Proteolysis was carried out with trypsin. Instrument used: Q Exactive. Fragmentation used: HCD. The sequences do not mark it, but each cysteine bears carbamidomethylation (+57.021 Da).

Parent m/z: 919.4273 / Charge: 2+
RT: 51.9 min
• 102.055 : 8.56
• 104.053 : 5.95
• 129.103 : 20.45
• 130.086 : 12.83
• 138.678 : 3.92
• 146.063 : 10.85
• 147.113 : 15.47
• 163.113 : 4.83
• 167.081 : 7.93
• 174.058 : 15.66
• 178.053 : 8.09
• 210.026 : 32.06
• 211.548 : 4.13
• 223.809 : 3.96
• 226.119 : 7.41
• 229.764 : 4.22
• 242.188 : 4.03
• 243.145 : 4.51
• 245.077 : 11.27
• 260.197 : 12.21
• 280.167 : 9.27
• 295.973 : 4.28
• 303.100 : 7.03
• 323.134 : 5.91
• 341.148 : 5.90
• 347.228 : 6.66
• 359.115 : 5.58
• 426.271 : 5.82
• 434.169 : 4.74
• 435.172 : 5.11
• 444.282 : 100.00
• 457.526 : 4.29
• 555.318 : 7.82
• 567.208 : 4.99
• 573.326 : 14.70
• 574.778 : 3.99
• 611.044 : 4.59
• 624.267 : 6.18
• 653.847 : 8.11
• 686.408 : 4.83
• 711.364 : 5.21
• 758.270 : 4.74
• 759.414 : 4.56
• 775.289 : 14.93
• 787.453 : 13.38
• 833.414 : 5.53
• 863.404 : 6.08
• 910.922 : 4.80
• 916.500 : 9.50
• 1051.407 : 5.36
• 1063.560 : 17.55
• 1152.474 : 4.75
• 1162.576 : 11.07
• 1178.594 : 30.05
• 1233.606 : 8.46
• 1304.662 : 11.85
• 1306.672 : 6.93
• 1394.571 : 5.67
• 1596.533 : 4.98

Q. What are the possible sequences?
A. {"(+42.01)-MEDNKDFETLEPSLK": "99%"}

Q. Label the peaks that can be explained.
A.
y1 +K	147.113
y2 +L	260.197
y3 +S	347.228
y4 +P	444.282
y5 +E	573.326
y6 +L	686.408
y7 +T	787.453
y8 +E	916.500
y9 +F	1063.560
y10 +D	1178.594
y11 +K	1306.672
y11++	653.847
b1 +(+42.01)-M	174.058
b2 +E	303.100
b6	775.289
b8 +FE	1051.407
b11 +TLE	1394.571
y1-H2O	129.103
y1-NH3	130.086
y2-H2O	242.188
y4-H2O	426.271
y5-H2O	555.318
b6-NH3	758.270
b10-H2O++	624.267
a1	146.063
precursor-NH3++	910.922
internal NK	243.145
internal ED	245.077
Imm-E	102.055
Imm-M	104.053